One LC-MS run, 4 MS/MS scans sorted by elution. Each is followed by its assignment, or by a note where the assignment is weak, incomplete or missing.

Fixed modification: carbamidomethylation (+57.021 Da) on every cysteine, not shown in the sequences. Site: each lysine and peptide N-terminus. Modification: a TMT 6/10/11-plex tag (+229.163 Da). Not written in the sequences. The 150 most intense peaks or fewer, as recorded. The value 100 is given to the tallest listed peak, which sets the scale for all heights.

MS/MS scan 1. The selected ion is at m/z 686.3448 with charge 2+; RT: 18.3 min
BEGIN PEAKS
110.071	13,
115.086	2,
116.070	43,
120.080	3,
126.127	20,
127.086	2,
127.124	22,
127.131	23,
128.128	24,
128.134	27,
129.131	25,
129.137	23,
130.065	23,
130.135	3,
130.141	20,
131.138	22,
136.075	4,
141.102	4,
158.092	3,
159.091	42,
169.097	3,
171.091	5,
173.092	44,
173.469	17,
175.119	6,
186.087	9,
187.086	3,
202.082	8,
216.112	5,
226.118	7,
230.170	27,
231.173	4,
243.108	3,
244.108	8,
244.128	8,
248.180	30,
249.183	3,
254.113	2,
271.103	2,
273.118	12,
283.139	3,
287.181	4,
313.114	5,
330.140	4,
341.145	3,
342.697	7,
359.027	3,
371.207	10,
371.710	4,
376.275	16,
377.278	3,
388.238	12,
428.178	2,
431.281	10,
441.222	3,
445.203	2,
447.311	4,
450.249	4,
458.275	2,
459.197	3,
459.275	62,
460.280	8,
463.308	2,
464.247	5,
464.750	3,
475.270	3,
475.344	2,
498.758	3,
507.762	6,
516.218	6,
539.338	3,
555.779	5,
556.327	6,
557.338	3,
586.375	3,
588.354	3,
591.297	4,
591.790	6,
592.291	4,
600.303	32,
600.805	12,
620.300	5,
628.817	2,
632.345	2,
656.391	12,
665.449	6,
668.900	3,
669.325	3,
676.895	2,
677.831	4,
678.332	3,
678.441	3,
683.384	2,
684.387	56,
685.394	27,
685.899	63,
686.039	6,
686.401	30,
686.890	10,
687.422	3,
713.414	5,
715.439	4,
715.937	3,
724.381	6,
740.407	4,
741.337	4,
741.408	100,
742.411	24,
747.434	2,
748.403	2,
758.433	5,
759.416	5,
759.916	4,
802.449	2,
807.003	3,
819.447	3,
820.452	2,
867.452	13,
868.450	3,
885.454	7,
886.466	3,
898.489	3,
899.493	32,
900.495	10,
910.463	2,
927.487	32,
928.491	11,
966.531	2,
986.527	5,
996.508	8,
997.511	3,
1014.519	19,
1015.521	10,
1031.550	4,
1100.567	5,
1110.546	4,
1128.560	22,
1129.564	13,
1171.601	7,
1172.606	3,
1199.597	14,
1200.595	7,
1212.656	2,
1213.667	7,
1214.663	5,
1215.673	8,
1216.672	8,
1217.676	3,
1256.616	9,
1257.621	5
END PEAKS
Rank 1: GTAPQGWSNAGP, probability 99%
Organism: Chaetomium thermophilum
Observed mass: 1370.675 Da
Ions assigned: 116.070 (y1) | 126.127 (reporter) | 127.124 (reporter) | 127.131 (reporter) | 128.128 (reporter) | 128.134 (reporter) | 129.131 (reporter) | 129.137 (reporter) | 130.135 (reporter) | 130.141 (reporter) | 131.138 (reporter) | 141.102 (int(AP-28)) | 158.092 (int(QG-28)) | 159.091 (immonium W) | 169.097 (int(AP)) | 173.092 (y2) | 186.087 (int(QG)) | 202.082 (int(SN)) | 216.112 (int(GW-28)) | 226.118 (y3-18) | 230.170 (cleaved tag) | 231.173 (cleaved tag M+1) | 243.108 (int(NAG)) | 244.108 (int(GW)) | 244.128 (y3) | 273.118 (int(SNA)) | 283.139 (int(PQG)) | 330.140 (int(SNAG)) | 341.145 (y4-17) | 388.238 (b2) | 428.178 (y5-17) | 431.281 (a3) | 445.203 (y5) | 459.197 (int(QGWS)) | 459.275 (b3) | 460.280 (b3 M+1) | 556.327 (b4) | 656.391 (a5) | 677.831 (p-17(2+)) | 678.332 (p-17(2+) M+1) | 684.387 (b5) | 685.394 (b5 M+1) | 713.414 (a6) | 724.381 (b6-17) | 741.408 (b6) | 742.411 (b6 M+1) | 899.493 (a7) | 900.495 (a7 M+1) | 910.463 (b7-17) | 927.487 (b7) | 928.491 (b7 M+1) | 986.527 (a8) | 996.508 (b8-18) | 997.511 (b8-18 M+1) | 1014.519 (b8) | 1015.521 (b8 M+1) | 1100.567 (a9) | 1110.546 (b9-18) | 1128.560 (b9) | 1129.564 (b9 M+1) | 1171.601 (a10) | 1172.606 (a10 M+1) | 1199.597 (b10) | 1200.595 (b10 M+1) | 1256.616 (b11) | 1257.621 (b11 M+1)

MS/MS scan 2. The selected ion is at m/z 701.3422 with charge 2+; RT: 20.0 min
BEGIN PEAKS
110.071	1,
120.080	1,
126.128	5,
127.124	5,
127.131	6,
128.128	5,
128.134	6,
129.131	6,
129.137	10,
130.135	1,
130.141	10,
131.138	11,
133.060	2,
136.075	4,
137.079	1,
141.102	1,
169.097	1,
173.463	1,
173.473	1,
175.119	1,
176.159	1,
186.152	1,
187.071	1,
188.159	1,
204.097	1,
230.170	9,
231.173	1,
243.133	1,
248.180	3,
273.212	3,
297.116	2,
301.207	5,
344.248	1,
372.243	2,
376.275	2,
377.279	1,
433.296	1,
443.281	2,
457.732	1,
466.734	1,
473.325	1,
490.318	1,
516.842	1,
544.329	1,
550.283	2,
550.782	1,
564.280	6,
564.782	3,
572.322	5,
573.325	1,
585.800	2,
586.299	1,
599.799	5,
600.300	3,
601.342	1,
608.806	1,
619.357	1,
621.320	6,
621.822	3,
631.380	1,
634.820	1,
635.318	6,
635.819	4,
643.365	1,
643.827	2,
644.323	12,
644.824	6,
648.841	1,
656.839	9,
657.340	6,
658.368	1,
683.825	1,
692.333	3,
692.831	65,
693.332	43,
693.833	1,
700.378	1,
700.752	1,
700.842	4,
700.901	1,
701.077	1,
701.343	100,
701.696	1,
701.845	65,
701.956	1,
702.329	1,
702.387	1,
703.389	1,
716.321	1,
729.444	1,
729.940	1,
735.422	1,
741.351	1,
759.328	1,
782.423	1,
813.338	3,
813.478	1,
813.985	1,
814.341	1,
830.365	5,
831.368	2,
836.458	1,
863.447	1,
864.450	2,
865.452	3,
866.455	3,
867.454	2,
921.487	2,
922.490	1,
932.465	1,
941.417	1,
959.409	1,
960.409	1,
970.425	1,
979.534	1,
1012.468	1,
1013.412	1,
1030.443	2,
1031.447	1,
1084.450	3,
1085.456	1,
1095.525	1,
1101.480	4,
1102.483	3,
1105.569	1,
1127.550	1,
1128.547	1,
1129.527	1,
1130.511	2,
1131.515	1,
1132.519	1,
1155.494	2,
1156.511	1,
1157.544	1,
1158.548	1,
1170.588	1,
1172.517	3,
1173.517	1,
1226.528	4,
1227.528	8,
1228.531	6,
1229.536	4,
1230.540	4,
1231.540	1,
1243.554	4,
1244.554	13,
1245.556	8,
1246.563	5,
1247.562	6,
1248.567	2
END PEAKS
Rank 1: AAAEAGYLEAAN with a sodium ion in place of a proton (+21.982 Da); the site is not settled, probability 90%
Organism: Chaetomium thermophilum
Observed mass: 1400.670 Da
Ions assigned: 126.128 (reporter) | 127.124 (reporter) | 127.131 (reporter) | 128.128 (reporter) | 128.134 (reporter) | 129.131 (reporter) | 129.137 (reporter) | 130.135 (reporter) | 130.141 (reporter) | 131.138 (reporter) | 133.060 (y1) | 136.075 (immonium Y) | 137.079 (immonium Y M+1) | 187.071 (y2-17) | 204.097 (y2) | 230.170 (cleaved tag) | 231.173 (cleaved tag M+1) | 273.212 (a1) | 301.207 (b1) | 344.248 (a2) | 372.243 (b2) | 443.281 (b3) | 544.329 (a4) | 572.322 (b4) | 573.325 (b4 M+1) | 643.365 (b5) | 692.333 (p-18(2+)) | 692.831 (p-17(2+)) | 693.332 (p-17(2+) M+1) | 693.833 (p-17(2+) M+2) | 701.343 (p(2+)) | 701.845 (p(2+) M+1) | 759.328 (y7) | 813.338 (y8-17) | 814.341 (y8-17 M+1) | 830.365 (y8) | 831.368 (y8 M+1) | 863.447 (b7) | 959.409 (y9) | 960.409 (y9 M+1) | 1013.412 (y10-17) | 1030.443 (y10) | 1031.447 (y10 M+1) | 1084.450 (y11-17) | 1085.456 (y11-17 M+1) | 1101.480 (y11) | 1102.483 (y11 M+1) | 1127.550 (b9) | 1128.547 (b9 M+1)

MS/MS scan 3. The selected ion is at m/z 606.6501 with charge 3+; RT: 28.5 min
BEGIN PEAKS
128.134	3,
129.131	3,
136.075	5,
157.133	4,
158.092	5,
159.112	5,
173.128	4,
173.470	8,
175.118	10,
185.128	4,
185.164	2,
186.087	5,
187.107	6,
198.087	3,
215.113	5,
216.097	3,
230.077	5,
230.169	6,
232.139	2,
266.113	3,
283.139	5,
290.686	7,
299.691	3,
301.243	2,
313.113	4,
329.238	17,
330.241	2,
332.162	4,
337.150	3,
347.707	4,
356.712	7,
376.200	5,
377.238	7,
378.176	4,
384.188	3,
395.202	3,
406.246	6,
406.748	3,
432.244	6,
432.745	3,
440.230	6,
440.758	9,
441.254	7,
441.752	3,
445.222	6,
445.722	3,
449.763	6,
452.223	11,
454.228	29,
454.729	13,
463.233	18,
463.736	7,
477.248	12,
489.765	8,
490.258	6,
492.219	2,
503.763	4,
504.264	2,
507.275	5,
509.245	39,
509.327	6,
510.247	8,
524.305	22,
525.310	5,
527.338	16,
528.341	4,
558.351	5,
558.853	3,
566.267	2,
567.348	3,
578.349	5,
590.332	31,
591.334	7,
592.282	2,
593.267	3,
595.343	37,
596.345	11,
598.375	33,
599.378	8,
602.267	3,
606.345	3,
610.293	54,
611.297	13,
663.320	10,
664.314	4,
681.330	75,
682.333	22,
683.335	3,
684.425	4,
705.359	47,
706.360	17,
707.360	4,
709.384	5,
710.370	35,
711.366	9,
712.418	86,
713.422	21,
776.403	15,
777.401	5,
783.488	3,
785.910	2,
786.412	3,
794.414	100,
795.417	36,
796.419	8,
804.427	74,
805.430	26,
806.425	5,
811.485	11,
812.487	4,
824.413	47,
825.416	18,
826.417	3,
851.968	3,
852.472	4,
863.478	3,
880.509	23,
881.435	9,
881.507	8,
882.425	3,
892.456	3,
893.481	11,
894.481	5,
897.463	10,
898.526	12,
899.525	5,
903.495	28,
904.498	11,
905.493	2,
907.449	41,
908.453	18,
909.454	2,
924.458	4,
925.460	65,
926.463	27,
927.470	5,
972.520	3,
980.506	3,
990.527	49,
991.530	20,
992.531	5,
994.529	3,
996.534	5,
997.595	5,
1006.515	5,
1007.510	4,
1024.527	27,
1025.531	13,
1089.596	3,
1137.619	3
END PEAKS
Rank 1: FFAN(deam)NTVLATGGYGR, probability 65% or FFANN(deam)TVLATGGYGR, probability 35%
The peaks do not settle the modification site.
Organism: Chaetomium thermophilum
Observed mass: 1816.928 Da
Ions assigned (top candidate): 128.134 (reporter) | 129.131 (reporter) | 136.075 (immonium Y) | 157.133 (int(LA-28)) | 158.092 (y1-17) | 175.118 (y1) | 185.128 (int(LA)) | 198.087 (int(NT-18)) | 215.113 (y2-17) | 216.097 (int(NT)) | 230.077 (int(N(deam)N)) | 230.169 (cleaved tag) | 232.139 (y2) | 332.162 (y7-18(2+)) | 377.238 (b1) | 378.176 (y3-17) | 395.202 (y3) | 452.223 (y4) | 492.219 (y5-17) | 509.245 (y5) | 510.247 (y5 M+1) | 524.305 (b2) | 525.310 (b2 M+1) | 567.348 (a3) | 592.282 (y6-18) | 593.267 (y6-17) | 595.343 (b3) | 596.345 (b3 M+1) | 610.293 (y6) | 611.297 (y6 M+1) | 663.320 (y7-18) | 681.330 (y7) | 682.333 (y7 M+1) | 683.335 (y7 M+2) | 710.370 (b4) | 776.403 (y8-18) | 777.401 (y8-18 M+1) | 794.414 (y8) | 795.417 (y8 M+1) | 796.419 (a5) | 824.413 (b5) | 825.416 (b5 M+1) | 826.417 (b5 M+2) | 893.481 (y9) | 894.481 (y9 M+1) | 897.463 (a6) | 907.449 (b6-18) | 908.453 (b6-18 M+1) | 909.454 (b6-18 M+2) | 925.460 (b6) | 926.463 (b6 M+1) | 927.470 (b6 M+2) | 994.529 (y10) | 996.534 (a7) | 1006.515 (b7-18) | 1007.510 (b7-18 M+1) | 1024.527 (b7) | 1025.531 (b7 M+1) | 1137.619 (b8)

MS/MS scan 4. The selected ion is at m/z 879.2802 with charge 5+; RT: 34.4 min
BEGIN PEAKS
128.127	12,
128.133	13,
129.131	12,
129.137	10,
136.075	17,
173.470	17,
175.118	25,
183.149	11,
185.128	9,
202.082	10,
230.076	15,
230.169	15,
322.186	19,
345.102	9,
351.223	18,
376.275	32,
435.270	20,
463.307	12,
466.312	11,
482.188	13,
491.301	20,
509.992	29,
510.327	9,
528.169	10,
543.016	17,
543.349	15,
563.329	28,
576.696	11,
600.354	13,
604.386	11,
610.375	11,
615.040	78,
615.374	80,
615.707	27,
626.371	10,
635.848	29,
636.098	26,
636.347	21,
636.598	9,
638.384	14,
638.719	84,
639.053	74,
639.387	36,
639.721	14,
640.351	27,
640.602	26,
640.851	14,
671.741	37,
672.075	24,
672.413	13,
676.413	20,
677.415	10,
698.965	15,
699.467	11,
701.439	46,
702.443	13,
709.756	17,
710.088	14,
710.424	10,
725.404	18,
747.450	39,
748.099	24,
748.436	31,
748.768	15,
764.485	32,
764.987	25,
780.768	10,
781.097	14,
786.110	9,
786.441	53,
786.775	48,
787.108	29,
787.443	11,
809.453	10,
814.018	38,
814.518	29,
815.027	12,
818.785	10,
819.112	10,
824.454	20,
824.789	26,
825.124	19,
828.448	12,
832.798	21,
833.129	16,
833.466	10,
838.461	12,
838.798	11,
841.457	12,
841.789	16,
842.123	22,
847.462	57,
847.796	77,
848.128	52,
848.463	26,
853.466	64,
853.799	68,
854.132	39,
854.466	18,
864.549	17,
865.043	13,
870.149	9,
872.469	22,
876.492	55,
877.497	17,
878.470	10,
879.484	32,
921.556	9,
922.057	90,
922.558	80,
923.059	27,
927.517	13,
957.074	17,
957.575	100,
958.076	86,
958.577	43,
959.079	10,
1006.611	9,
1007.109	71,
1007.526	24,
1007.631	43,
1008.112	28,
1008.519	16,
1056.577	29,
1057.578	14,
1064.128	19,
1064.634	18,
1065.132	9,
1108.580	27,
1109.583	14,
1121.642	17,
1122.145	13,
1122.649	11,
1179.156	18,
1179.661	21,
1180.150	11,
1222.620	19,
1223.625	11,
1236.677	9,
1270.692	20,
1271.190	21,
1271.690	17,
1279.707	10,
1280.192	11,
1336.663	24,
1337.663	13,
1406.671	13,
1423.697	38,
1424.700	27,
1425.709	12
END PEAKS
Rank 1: KKPNQLMVTDAVNDDNSIIALSNNTMEALQLFR isolated at M+1, probability 90% or KKPNQLMVTDAVNDDN(deam)SIIALSNNTMEALQLFR, probability 10%
A deamidated peptide is hard to tell from a heavier isotope of the unmodified one.
Organism: Chaetomium thermophilum
Observed mass: 4391.365 Da (M+1 peak)
Ions assigned (top candidate): 128.127 (reporter) | 128.133 (reporter) | 129.131 (reporter) | 129.137 (reporter) | 175.118 (y1) | 185.128 (int(IA)) | 202.082 (int(NS)) | 230.076 (int(ND)) | 230.169 (cleaved tag) | 322.186 (y2) | 345.102 (int(NDD)) | 435.270 (y3) | 466.312 (b6(3+)) | 509.992 (b7(3+)) | 510.327 (b7(3+) M+1) | 543.016 (b8(3+)) | 543.349 (b8(3+) M+1) | 563.329 (y4) | 576.696 (b9(3+)) | 615.040 (b10(3+)) | 615.374 (b10(3+) M+1) | 615.707 (b10(3+) M+2) | 638.719 (b11(3+)) | 639.053 (b11(3+) M+1) | 639.387 (b11(3+) M+2) | 639.721 (b11(3+) M+3) | 671.741 (b12(3+)) | 672.075 (b12(3+) M+1) | 672.413 (b12(3+) M+2) | 676.413 (y5) | 677.415 (y5 M+1) | 698.965 (b6(2+)) | 699.467 (b6(2+) M+1) | 709.756 (b13(3+)) | 710.088 (b13(3+) M+1) | 710.424 (b13(3+) M+2) | 747.450 (y6) | 748.099 (b14(3+)) | 748.436 (b14(3+) M+1) | 748.768 (b14(3+) M+2) | 764.485 (b7(2+)) | 764.987 (b7(2+) M+1) | 786.441 (b15(3+)) | 786.775 (b15(3+) M+1) | 787.108 (b15(3+) M+2) | 787.443 (b15(3+) M+3) | 814.018 (b8(2+)) | 814.518 (b8(2+) M+1) | 815.027 (b8(2+) M+2) | 824.454 (b16(3+)) | 824.789 (b16(3+) M+1) | 825.124 (b16(3+) M+2) | 853.466 (b17(3+)) | 853.799 (b17(3+) M+1) | 854.132 (b17(3+) M+2) | 854.466 (b17(3+) M+3) | 864.549 (b9(2+)) | 865.043 (b9(2+) M+1) | 876.492 (y7) | 877.497 (y7 M+1) | 922.057 (b10(2+)) | 922.558 (b10(2+) M+1) | 923.059 (b10(2+) M+2) | 957.575 (b11(2+)) | 958.076 (b11(2+) M+1) | 958.577 (b11(2+) M+2) | 959.079 (b11(2+) M+3) | 1007.109 (b12(2+)) | 1007.526 (y8) | 1064.128 (b13(2+)) | 1064.634 (b13(2+) M+1) | 1065.132 (b13(2+) M+2) | 1108.580 (y9) | 1109.583 (y9 M+1) | 1121.642 (b14(2+)) | 1122.145 (b14(2+) M+1) | 1122.649 (b14(2+) M+2) | 1179.156 (b15(2+)) | 1179.661 (b15(2+) M+1) | 1222.620 (y10) | 1223.625 (y10 M+1) | 1270.692 (b17-18(2+)) | 1271.190 (b17-18(2+) M+1) | 1271.690 (b17-18(2+) M+2) | 1336.663 (y11) | 1337.663 (y11 M+1) | 1406.671 (y12-17) | 1423.697 (y12) | 1424.700 (y12 M+1) | 1425.709 (y12 M+2)

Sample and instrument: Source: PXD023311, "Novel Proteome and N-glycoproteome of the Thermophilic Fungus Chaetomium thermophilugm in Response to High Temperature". This one is from Thermochaetoides thermophila. Experimental condition: strain: CGMCC 3.17990; material: mycelium; medium: CCM medium; time: 3 days growth; temperature: 30, 50 and 55 °C mixed in one TMT set; fraction: 1. Enzyme: trypsin. MS instrument: Q Exactive Plus | fragmentation: HCD.